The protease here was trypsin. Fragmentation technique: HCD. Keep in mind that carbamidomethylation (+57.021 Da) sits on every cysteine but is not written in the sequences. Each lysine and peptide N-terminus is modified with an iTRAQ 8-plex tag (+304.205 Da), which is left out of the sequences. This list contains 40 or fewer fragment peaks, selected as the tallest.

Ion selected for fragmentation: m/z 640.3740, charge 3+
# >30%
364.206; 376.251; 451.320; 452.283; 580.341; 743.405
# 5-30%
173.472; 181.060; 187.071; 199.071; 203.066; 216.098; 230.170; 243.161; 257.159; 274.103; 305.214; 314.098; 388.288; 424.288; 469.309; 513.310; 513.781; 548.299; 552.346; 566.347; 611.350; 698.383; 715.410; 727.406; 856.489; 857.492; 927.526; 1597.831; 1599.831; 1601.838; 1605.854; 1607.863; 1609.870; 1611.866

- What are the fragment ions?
  364.206	b4++
451.320	y1+
376.251	b1+
305.214	cleaved tag
513.310	b2+
257.159	b2++
566.347	y2+
727.406	b4+
513.781	b7++

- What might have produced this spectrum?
  AHVDLEGLTLDK
Posterior probability: 99%
Could also be: none close

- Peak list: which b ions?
  b1, b2, b4 and b7.